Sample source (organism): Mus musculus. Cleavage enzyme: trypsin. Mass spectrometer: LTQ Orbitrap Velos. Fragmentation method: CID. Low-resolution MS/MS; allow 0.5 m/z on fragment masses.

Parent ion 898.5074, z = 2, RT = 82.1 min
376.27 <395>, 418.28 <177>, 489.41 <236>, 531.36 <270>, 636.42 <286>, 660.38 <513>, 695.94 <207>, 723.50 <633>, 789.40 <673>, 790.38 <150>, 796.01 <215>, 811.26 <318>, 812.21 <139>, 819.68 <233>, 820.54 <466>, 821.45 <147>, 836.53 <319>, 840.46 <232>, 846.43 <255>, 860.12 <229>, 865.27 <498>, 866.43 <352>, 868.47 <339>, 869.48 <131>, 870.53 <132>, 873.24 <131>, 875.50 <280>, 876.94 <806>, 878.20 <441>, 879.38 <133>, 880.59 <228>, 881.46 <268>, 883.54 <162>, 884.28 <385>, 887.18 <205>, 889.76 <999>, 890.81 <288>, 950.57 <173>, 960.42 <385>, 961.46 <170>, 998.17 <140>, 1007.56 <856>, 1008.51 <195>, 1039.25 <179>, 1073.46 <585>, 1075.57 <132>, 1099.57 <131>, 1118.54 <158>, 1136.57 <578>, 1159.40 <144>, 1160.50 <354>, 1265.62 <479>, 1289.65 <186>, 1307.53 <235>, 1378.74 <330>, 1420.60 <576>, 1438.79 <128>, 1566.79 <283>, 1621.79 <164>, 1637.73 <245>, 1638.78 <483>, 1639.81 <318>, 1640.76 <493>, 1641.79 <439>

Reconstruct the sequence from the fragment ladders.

The neutral mass calculated from the precursor m/z 898.5074 and charge 2+ is 1795.000 Da.

The y ladder begins at 19.018 (water plus a proton) and is read from the C-terminus:
y1 376.27: +357.25 = K(+229.16)
y2 489.41: +113.14 = L/I
y3 636.42: +147.01 = F
y4 723.50: +87.08 = S
y5 836.53: +113.03 = L/I
y6 950.57: +114.04 = N
y7 1007.56: +56.99 = G
y8 1136.57: +129.01 = E
y9 1265.62: +129.05 = E
y10 1378.74: +113.12 = L/I
From the last y ion to the whole peptide (MH+): 417.27 = a gap that could be G + M, or S + T, after taking off the terminal +229.16

Stepping through the b ions from the N-terminus, beginning from a proton (1.007):
b2 418.28: +417.27 = a gap that could be G + M, or S + T, after taking off the terminal +229.16
b3 531.36: +113.08 = L/I
b4 660.38: +129.02 = E
b5 789.40: +129.02 = E
b6 846.43: +57.03 = G
b7 960.42: +113.99 = N
b8 1073.46: +113.04 = L/I
b9 1160.50: +87.04 = S
b10 1307.53: +147.03 = F
b11 1420.60: +113.07 = L/I
MH+ - H2O - last b ion: 357.40 = K(+229.16)

Sequence with mass gaps: [417.27]LEEGNLSFLK[TMT6plex]. Any L could be I.

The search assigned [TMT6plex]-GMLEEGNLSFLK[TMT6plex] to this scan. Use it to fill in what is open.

The gap of 417.27 is [TMT6plex]-GM, calculated 417.225.
Total: 1794.996 Da calculated, 1795.000 Da from the precursor.

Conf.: high, 99%
Peak annotations: y1 at 376.27, b2 at 418.28, y2 at 489.41, b3 at 531.36, y3 at 636.42, b4 at 660.38, y4 at 723.50, b5 at 789.40, b5+i at 790.38, y5 at 836.53, b6 at 846.43, precursor-H2O^2 at 889.76, y6 at 950.57, b7 at 960.42, b7+i at 961.46, y7 at 1007.56, y7+i at 1008.51, b8 at 1073.46, y8-H2O at 1118.54, y8 at 1136.57, b9 at 1160.50, y9 at 1265.62, b10-H2O at 1289.65, b10 at 1307.53, y10 at 1378.74, b11 at 1420.60